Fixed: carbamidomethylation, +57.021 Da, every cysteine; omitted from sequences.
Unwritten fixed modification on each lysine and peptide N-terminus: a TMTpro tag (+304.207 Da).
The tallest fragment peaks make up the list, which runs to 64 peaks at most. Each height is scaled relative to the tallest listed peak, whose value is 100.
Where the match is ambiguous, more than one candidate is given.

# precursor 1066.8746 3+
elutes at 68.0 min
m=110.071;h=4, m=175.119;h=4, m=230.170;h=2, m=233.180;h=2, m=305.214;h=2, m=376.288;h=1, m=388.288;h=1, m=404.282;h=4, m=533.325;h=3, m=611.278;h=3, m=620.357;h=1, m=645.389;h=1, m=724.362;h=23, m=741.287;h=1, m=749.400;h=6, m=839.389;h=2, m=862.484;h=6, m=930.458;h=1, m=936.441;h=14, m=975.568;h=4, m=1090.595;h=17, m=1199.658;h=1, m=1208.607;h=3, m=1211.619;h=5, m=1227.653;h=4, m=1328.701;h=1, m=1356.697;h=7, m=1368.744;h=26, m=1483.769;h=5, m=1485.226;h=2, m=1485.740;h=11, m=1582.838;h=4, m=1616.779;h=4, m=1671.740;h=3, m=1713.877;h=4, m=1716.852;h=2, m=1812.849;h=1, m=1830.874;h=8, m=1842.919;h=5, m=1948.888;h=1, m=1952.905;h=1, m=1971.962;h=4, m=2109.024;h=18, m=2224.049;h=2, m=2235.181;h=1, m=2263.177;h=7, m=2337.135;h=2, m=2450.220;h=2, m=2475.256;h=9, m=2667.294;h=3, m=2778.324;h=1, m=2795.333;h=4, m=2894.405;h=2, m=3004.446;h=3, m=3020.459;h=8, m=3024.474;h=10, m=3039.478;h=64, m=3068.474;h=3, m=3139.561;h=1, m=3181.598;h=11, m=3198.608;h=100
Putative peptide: VESELLDHEEMVDKPDIGSYER - high
Mods: only the fixed ones
Theoretical neutral mass: 3197.6048 Da
Share of listed intensity explained: 74%
Bonds covered: 18 of 21
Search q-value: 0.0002
Source protein: Dmx-like 2 (Dmxl2, F1M3W5)
Residues: 2102-2123
Peak assignments:
110.071 immonium H
175.119 y1
305.214 cleaved tag
376.288 a1
404.282 b1
533.325 b2
611.278 y5
620.357 b3
645.389 internal DKP
724.362 y6
749.400 b4
839.389 y7
862.484 b5
936.441 y8
975.568 b6
1090.595 b7
1199.658 a8
1227.653 b8
1328.701 a9
1356.697 b9
1368.744 y9
1483.769 y10
1485.740 b10
1582.838 y11
1616.779 b11
1713.877 y12
1812.849 b13-18
1830.874 b13
1842.919 y13
1971.962 y14
2109.024 y15
2224.049 y16
2235.181 a14
2263.177 b14
2337.135 y17
2450.220 y18
2475.256 b16
2778.324 y21-17
2795.333 y21
3024.474 b21
3198.608 p

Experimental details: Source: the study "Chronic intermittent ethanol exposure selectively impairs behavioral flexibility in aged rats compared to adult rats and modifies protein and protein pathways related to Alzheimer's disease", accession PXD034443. The sample was taken from Rattus norvegicus. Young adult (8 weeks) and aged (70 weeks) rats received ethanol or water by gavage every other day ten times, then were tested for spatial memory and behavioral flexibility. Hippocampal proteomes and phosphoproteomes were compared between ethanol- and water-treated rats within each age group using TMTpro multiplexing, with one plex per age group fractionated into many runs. Conditions of this sample: material: hippocampus; time: aged (70 weeks old at start); tmt mix: ethanol gavage and water gavage rats; fraction: 11. Proteolysis: trypsin. Instrument for these spectra: Q Exactive HF.